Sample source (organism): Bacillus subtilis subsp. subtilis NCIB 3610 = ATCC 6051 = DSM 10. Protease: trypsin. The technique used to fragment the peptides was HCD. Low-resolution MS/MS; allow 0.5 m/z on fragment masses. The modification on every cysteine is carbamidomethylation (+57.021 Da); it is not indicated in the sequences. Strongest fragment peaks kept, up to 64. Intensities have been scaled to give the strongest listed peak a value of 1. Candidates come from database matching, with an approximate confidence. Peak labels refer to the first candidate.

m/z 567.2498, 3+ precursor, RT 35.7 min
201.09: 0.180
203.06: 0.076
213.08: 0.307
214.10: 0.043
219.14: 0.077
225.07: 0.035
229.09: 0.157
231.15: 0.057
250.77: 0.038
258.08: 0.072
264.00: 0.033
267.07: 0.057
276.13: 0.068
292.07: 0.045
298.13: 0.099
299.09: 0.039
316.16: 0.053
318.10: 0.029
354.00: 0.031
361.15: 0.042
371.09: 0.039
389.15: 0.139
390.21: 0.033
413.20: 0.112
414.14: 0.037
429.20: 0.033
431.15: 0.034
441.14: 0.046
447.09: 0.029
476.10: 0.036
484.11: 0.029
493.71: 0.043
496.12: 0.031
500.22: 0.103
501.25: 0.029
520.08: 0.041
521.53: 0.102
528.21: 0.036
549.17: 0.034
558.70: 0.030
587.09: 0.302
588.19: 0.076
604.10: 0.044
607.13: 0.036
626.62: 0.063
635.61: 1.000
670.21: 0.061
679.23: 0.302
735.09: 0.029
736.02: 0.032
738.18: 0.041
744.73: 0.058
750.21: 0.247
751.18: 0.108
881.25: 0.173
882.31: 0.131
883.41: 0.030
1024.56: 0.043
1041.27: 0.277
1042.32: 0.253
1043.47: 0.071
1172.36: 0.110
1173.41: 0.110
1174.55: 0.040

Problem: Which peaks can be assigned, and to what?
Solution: [(635.61, "y10++"), (213.08, "b2"), (587.09, "y5"), (679.23, "y11++"), (1041.27, "y8"), (750.21, "y6"), (881.25, "y7"), (413.20, "y3"), (1172.36, "y9"), (751.18, "y6 iso1"), (500.22, "y4"), (521.53, "y8++"), (588.19, "y5 iso1"), (258.08, "y2-H2O"), (276.13, "y2"), (316.16, "a3"), (441.14, "y7++"), (414.14, "y3 iso1"), (528.21, "b5"), (431.15, "b4"), (501.25, "y4 iso1")]

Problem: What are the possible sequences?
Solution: IVMSPMCMYSSHEK
Estimated confidence: confident, 99%

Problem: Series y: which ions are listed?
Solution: y2, y3, y4, y5, y6, y7, y8, y9, y10 and y11.

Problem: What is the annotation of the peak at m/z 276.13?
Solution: The ion y2 accounts for m/z 276.13: the last 2 residues (EK), charge 1+.

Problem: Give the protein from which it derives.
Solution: NADPH dehydrogenase (namA, P54550), residues 20 to 33.

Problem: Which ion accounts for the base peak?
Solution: The peak at m/z 635.61 is assigned to y10++, which represents the last 10 residues (PMCMYSSHEK), charge 2+.